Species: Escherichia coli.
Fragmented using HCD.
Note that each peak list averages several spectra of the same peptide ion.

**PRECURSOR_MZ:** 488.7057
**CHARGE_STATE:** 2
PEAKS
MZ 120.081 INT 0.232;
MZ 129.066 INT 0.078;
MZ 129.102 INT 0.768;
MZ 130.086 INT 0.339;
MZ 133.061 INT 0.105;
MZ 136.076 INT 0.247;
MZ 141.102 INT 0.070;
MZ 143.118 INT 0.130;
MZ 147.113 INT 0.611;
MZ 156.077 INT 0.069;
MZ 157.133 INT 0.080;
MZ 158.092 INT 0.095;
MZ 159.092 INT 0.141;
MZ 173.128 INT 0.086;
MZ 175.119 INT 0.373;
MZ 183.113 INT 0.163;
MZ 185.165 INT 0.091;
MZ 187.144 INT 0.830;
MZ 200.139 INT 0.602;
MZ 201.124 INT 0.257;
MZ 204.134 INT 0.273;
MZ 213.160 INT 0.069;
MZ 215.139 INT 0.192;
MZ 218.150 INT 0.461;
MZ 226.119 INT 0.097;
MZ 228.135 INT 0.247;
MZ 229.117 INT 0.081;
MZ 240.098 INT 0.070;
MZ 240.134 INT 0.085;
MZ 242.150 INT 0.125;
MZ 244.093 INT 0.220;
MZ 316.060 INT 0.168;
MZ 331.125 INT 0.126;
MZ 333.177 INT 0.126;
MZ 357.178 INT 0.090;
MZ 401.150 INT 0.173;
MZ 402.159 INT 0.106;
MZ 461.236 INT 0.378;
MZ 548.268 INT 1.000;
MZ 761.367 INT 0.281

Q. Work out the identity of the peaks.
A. y1 +K 147.113; y2 +A 218.150; y3 +D 333.177; y5 +GA 461.236; y6 +S 548.268; b3 +C(pyrocam)GD 316.060; y1-H2O 129.102; y1-NH3 130.086; y2-H2O 200.139; y2-NH3 201.124; GAD internal 244.093; SGAD internal 331.125

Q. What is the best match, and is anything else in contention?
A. C(pyrocam)GDISGADAK
Reliability: secure
Close rivals: none

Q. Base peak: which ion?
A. m/z 548.268 is y6: the last 6 residues (SGADAK), charge 1+.

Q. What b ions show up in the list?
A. b3.

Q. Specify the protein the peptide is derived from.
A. Glutamate--cysteine ligase (gshA, P0A6W9), residues 164 to 173.

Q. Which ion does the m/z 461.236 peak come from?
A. That peak, m/z 461.236, is y5: the last 5 residues (GADAK), charge 1+.